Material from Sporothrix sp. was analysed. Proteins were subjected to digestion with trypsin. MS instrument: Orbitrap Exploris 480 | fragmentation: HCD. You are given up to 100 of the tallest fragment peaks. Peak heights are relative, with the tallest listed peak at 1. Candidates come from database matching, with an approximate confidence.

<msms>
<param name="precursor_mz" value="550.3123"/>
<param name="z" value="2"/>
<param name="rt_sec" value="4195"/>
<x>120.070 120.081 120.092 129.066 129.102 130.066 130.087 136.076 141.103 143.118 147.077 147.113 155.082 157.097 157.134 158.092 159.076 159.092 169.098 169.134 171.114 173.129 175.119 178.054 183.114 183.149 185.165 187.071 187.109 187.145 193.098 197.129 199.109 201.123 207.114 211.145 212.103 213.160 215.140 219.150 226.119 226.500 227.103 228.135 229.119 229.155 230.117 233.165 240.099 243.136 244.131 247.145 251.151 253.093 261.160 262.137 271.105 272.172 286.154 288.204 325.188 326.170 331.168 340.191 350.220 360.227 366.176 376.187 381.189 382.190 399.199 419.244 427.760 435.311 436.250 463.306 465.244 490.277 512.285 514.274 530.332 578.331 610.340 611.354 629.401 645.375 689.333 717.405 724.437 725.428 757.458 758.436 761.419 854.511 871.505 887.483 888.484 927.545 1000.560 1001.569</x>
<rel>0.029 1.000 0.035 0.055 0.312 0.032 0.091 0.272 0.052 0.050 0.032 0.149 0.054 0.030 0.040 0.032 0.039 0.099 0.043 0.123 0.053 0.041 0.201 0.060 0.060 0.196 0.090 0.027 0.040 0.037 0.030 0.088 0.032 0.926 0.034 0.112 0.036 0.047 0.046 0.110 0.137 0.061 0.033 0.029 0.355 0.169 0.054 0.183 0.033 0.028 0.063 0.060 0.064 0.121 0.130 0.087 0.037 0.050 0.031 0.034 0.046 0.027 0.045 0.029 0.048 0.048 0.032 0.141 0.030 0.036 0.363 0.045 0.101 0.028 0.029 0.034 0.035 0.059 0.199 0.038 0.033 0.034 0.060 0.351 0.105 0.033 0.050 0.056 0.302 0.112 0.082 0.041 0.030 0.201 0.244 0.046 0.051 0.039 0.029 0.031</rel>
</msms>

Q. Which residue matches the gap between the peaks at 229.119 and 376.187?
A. It works out to 147.068, which fits phenylalanine (F) (residue mass 147.068).

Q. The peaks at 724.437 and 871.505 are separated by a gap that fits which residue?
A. A gap of 147.068 fits phenylalanine (F), residue mass 147.068.

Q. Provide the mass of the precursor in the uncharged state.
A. 1098.610 Da, where the mass equals 2 times (m/z − 1.00728).

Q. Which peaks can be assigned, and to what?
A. 147.113 = y1 +K, 262.137 = y2 +D, 399.199 = y3 +H, 512.285 = y4 +I, 611.354 = y5 +V, 724.437 = y6 +L, 871.505 = y7 +F, 229.119 = b2 +DL, 376.187 = b3 +F, 129.102 = y1-H2O, 130.087 = y1-NH3, 244.131 = y2-H2O, 381.189 = y3-H2O, 201.123 = a2, 185.165 = internal LV-CO, 213.160 = internal LV, 233.165 = internal LF-CO, 251.151 = internal IH, 253.093 = internal HD, 261.160 = internal LF, 350.220 = internal VIH, 360.227 = internal FLV, 366.176 = internal IHD, 463.306 = internal LVIH, 465.244 = internal VIHD, 120.081 = imm(F)

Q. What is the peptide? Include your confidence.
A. DLFLVIHDK (confidence 99%)

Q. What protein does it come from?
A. Cytochrome b5 heme-binding domain-containing protein (SEUCBS140593_003354, A0ABP0BEF3, Sporothrix eucalyptigena), residues 20 to 28.

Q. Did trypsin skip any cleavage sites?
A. No missed cleavages.

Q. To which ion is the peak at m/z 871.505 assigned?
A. m/z 871.505, ion y7, the last 7 residues (FLVIHDK), charge 1+.

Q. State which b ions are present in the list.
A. b2 and b3.